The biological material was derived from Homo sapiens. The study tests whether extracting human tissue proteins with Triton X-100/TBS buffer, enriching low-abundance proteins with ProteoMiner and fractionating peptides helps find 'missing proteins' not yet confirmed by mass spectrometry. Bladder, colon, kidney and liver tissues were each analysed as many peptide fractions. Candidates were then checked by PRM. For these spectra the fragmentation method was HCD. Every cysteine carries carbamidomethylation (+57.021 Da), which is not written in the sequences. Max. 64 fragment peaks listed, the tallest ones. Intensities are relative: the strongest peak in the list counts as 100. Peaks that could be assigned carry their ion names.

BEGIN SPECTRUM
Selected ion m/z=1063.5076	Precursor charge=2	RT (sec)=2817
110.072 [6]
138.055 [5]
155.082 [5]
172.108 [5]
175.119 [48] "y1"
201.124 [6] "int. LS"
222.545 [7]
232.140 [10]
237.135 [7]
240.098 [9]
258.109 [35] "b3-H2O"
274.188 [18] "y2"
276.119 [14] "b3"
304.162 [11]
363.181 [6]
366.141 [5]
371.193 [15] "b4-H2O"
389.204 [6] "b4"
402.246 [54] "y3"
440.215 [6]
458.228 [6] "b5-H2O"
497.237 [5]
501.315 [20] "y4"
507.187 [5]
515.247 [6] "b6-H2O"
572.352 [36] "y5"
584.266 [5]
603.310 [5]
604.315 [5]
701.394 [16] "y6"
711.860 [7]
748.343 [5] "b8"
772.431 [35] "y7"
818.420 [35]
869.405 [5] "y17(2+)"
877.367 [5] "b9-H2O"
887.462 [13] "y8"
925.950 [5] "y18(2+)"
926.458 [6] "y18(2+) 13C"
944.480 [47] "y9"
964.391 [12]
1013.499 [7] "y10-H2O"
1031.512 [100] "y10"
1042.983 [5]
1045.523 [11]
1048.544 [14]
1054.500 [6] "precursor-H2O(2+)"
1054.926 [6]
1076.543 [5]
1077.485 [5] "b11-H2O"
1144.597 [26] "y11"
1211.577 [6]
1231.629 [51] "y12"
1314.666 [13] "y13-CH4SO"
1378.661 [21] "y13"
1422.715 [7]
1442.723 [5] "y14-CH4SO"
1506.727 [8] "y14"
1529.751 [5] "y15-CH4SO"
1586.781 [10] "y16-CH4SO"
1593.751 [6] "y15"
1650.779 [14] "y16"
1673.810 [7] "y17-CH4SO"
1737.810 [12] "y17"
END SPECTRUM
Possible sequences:
1. SSTLSGSQM[Oxidation]SLSGDAEAVQVR | very high, 99%
Mods: oxidation on M9
Molecular formula: C84H144N26O36S
Calculated mass: 2124.9957 Da
Intensity explained: 76%
Backbone bonds with an ion: 18 of 20
Protein match: Synaptotagmin-like protein 1 (SYTL1, Q8IYJ3)
Residues whose order the peaks leave open: S1-T3